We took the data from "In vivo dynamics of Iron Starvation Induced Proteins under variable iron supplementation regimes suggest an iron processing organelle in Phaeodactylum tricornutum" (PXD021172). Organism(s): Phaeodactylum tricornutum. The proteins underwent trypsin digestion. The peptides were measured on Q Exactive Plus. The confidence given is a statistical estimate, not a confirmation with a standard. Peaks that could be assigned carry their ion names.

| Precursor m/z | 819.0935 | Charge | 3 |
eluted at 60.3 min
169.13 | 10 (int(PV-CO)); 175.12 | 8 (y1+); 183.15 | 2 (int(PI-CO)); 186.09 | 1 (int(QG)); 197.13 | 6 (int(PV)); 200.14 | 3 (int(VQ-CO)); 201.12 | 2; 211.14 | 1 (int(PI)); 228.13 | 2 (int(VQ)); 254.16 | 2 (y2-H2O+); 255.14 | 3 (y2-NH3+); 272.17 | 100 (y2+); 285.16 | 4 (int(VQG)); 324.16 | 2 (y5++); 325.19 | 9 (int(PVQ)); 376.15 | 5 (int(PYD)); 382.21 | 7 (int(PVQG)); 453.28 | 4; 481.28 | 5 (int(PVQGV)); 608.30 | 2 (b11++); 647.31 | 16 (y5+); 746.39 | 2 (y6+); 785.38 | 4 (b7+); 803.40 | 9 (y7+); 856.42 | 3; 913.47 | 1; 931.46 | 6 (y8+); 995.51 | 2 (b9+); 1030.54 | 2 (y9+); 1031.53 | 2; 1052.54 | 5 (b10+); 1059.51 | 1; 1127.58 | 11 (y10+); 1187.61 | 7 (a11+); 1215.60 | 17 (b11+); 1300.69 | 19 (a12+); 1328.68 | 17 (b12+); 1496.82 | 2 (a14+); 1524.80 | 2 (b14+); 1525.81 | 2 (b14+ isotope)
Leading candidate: GVDDIERPIGYIPVQGVPYDPR - 99%
Modified residues: none; Molecular formula: C111H171N29O34; Calculated monoisotopic mass: 2454.2543 Da; Intensity explained: 96%; Order taken from the database: G1-R7, P8-I9, P18-D20